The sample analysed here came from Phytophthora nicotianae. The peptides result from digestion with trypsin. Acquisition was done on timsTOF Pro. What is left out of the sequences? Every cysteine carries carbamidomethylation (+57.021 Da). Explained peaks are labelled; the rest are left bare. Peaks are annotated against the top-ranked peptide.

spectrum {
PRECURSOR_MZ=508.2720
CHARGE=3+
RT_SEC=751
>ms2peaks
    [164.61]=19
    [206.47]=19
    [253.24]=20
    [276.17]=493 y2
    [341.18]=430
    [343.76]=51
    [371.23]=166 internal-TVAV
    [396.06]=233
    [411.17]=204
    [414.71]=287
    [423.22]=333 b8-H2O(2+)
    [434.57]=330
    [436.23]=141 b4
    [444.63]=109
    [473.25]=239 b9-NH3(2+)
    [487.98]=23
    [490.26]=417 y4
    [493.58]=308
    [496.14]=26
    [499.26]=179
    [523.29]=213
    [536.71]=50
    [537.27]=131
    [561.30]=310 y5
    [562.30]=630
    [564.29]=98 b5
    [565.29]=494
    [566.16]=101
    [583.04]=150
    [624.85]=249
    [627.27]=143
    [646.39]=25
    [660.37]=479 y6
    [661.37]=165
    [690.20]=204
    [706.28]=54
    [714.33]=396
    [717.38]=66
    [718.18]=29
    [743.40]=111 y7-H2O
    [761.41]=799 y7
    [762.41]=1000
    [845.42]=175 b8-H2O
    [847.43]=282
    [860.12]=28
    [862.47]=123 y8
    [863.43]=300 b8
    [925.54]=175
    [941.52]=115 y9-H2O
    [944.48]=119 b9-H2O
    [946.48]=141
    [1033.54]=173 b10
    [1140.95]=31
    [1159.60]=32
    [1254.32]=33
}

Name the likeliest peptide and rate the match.
QGHLQPTTVAVDTR
Probability correct: 99%

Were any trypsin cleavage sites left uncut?
None.

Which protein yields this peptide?
B30.2/SPRY domain-containing protein (L917_13431, W2KQK4), residues 1700 to 1713; it is shared, with other genes numbering 4.

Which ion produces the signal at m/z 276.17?
m/z 276.17 is y2: the last 2 residues (TR), charge 1+.